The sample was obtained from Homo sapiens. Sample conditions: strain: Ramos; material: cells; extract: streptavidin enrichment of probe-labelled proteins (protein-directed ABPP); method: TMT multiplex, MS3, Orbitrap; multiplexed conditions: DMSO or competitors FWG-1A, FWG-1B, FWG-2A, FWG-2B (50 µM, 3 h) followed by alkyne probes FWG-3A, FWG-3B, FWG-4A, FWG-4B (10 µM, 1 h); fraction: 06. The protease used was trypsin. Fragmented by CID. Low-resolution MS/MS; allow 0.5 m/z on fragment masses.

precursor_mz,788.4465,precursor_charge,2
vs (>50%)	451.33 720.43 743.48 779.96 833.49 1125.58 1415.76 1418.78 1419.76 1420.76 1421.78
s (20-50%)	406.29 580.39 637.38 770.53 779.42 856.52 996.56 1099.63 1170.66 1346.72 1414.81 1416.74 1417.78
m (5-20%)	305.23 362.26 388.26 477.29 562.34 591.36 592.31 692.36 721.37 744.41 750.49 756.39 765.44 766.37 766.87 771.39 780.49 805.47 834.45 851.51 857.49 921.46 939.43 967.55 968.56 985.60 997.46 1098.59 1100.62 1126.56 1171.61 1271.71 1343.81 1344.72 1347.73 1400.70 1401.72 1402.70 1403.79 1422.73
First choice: [TMTpro]-TANEIYEK[TMTpro]
ID confidence: 99%
Modifications: a TMTpro tag on the N-terminus and a TMTpro tag on K8 | Precursor mass error: -1.1 ppm | Matched intensity: 48% | Cleavages seen: 7 of 7 | Protein: ORC ubiquitin ligase 1 (OBI1, Q5W0B1) | Protein positions: 166-173
Identified fragments:
b1 406.29
y1 451.33
b2 477.29
y2-H2O 562.34
y2 580.39
b3 591.36
b3 iso1 592.31
a4 692.36
b4 720.43
b4 iso1 721.37
y3 743.48
y3 iso1 744.41
p-H2O++ 779.42
a5 805.47
b5 833.49
b5 iso1 834.45
y4 856.52
y4 iso1 857.49
y5-H2O 967.55
y5 985.60
b6 996.56
b6 iso1 997.46
y6 1099.63
y6 iso1 1100.62
b7 1125.58
b7 iso1 1126.56
y7 1170.66
y7 iso1 1171.61